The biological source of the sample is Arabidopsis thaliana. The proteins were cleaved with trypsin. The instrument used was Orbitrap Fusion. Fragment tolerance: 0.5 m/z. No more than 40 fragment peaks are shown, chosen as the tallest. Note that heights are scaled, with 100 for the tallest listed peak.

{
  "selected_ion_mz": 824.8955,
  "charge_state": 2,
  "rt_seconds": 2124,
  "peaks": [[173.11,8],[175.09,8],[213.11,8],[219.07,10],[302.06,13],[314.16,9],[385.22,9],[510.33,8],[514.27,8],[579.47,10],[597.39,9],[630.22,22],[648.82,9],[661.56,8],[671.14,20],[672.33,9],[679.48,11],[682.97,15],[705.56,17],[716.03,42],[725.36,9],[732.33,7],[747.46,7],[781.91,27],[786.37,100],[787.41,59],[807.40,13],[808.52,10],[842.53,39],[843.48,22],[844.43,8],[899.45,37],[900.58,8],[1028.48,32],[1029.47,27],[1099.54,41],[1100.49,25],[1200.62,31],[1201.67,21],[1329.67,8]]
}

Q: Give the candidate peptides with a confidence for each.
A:
1. FATETAELPAQEGER (confidence 99%)

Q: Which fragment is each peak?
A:
175.09: y1
786.37: y7
899.45: y8
1028.48: y9
1099.54: y10
1200.62: y11
1329.67: y12
716.03: y13++
219.07: b2
302.06: b3-H2O
732.33: b7-H2O
787.41: y7 M+1
900.58: y8 M+1
1100.49: y10 M+1
1201.67: y11 M+1

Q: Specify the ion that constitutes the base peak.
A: That's y7 at m/z 786.37, in other words the last 7 residues (PAQEGER), charge 1+.

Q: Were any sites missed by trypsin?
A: No missed sites.

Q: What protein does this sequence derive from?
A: Pentatricopeptide repeat (PPR) superfamily protein (AXX17_At1g57940, A0A178WJJ1), residues 296 to 310 (not unique: other genes encoding it, 4).